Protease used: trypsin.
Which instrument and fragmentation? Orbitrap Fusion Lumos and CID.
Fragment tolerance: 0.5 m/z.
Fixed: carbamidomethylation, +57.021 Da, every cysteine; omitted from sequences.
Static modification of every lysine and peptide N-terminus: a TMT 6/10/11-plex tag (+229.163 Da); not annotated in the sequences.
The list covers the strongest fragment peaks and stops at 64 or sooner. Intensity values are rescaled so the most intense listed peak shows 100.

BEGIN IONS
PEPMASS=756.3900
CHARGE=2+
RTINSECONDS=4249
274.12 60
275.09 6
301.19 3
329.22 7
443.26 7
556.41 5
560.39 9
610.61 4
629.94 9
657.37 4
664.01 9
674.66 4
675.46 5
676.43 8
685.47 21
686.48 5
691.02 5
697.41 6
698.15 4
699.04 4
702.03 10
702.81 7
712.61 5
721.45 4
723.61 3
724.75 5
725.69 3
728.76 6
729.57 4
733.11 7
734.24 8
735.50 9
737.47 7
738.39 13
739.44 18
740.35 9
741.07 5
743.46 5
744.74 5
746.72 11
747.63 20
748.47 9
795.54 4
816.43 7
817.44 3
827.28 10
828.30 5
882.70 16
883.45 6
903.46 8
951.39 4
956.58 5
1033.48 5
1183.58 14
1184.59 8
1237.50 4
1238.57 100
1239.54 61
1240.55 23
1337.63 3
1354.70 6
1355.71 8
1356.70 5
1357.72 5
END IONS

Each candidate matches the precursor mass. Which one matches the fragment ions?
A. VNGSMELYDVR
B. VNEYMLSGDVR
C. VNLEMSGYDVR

Best fit: C
Matches among the b and y ions: 6 for A, 7 for B and 12 for C.

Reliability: 99%
Fragment assignments: 274.12 y2, 827.28 y7, 956.58 y8, 1183.58 y10, 329.22 b1, 443.26 b2, 556.41 b3, 685.47 b4, 816.43 b5, 903.46 b6, 1238.57 b9, 1337.63 b10, 301.19 a1, 657.37 a4, 747.63 p-H2O++, 686.48 b4 13C, 817.44 b5 13C, 828.30 y7 13C, 1184.59 y10 13C, 1239.54 b9 13C